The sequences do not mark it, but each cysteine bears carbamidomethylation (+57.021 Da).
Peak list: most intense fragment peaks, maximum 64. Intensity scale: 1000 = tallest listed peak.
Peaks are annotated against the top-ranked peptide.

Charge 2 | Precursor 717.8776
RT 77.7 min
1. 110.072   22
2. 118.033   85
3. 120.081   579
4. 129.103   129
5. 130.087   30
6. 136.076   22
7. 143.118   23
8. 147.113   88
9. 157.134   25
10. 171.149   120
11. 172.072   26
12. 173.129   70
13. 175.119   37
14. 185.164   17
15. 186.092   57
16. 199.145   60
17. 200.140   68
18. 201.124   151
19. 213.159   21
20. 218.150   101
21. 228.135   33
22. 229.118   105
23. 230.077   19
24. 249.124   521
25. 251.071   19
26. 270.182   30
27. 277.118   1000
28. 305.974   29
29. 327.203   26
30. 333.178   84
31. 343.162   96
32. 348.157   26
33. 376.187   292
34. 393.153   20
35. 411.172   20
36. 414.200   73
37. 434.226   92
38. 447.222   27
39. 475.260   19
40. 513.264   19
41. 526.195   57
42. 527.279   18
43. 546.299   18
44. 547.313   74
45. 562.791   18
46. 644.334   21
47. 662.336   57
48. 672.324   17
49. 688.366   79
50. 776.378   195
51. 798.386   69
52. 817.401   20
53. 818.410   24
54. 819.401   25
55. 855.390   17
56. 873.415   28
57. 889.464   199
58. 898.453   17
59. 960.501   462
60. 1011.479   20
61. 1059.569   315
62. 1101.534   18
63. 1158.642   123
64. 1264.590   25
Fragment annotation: immonium F 120.081, y1-H2O 129.103, y1-NH3 130.087, y1 147.113, int VV-CO 171.149, int VV 199.145, y2-H2O 200.140, y2-NH3 201.124, y2 218.150, int IN 228.135, int EV 229.118, int ND 230.077, a2 249.124, int VVA 270.182, b2 277.118, y3 333.178, int IND 343.162, b3 376.187, int AIND 414.200, y4 434.226, b4 475.260, b5 546.299, y5 547.313, y6 662.336, y7 776.378, y8 889.464, y9 960.501, y10 1059.569, y11 1158.642
Interpretation: FEVVAINDLTDAK (0.99)
Mods: none
Monoisotopic mass: 1433.7402 Da
Error: +0.3 ppm
Explained intensity: 83%
Bonds covered: 11 of 12
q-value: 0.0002
From protein: Glyceraldehyde-3-phosphate dehydrogenase (gapA, Q181T9)
Protein positions: 27-39
Organism: Clostridioides difficile
Residues whose order the peaks leave open: F1-E2

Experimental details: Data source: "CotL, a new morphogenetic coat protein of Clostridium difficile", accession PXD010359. The sample was taken from Clostridioides difficile 630. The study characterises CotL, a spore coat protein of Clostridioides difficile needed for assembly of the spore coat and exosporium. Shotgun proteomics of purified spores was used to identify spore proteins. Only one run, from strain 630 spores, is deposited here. The proteins were cleaved with trypsin. Run on Q Exactive HF, fragmented with HCD.